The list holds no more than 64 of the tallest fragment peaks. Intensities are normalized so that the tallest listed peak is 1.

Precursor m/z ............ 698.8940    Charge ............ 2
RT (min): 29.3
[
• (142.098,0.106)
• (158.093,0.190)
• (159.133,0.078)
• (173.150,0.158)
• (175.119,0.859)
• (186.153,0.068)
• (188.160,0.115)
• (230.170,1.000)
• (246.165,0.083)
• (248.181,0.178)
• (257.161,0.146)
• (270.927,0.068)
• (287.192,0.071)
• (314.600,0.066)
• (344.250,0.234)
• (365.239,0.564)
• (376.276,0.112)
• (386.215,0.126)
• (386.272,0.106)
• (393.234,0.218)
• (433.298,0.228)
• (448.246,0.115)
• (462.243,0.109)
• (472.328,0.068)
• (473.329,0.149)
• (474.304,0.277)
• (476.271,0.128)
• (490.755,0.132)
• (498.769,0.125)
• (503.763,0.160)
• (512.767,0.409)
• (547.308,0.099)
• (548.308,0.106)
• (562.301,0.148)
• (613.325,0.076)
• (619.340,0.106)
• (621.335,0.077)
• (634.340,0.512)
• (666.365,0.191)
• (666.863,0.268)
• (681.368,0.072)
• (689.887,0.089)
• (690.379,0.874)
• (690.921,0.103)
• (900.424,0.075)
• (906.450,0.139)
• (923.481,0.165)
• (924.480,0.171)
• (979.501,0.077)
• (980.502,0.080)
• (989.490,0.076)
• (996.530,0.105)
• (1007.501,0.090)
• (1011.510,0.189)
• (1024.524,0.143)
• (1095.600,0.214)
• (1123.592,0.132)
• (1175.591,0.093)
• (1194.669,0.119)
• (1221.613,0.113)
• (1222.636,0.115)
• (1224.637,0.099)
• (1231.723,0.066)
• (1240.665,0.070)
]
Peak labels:
158.093 → y1-NH3
175.119 → y1
230.170 → cleaved tag
257.161 → y2-NH3
386.272 → b1
462.243 → b6^2
474.304 → y4
503.763 → b7-H2O^2
512.767 → b7^2
562.301 → b8^2
619.340 → b3-NH3
689.887 → precursor-H2O^2
690.379 → y6
906.450 → b6-NH3
923.481 → b6
924.480 → y8
996.530 → a7
1007.501 → b7-NH3
1011.510 → y9
1024.524 → b7
1095.600 → a8
1123.592 → b8
Best candidate: [TMT6plex]-RSYASETVVR
Confidence in the match: almost certain, 99%
Modifications: a TMT 6/10/11-plex tag on the N-terminus
Calculated mass: 1395.7673 Da
Explained intensity: 51%
Backbone bonds with an ion: 7 of 9
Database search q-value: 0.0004
Protein: Glial fibrillary acidic protein (Gfap, P03995)
Position in protein: 11-20
Organism: Mus musculus
Measured neutral mass: 1395.773 Da
Order not fixed by the main ion series: Y3-A4, S5-E6

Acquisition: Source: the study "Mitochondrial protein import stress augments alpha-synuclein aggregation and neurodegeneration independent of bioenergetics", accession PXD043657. Biological source: Mus musculus. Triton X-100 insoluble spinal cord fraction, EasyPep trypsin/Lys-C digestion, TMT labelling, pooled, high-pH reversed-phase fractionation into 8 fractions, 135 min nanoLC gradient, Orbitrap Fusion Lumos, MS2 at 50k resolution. The digestion used trypsin. Source instrument: Orbitrap Fusion Lumos.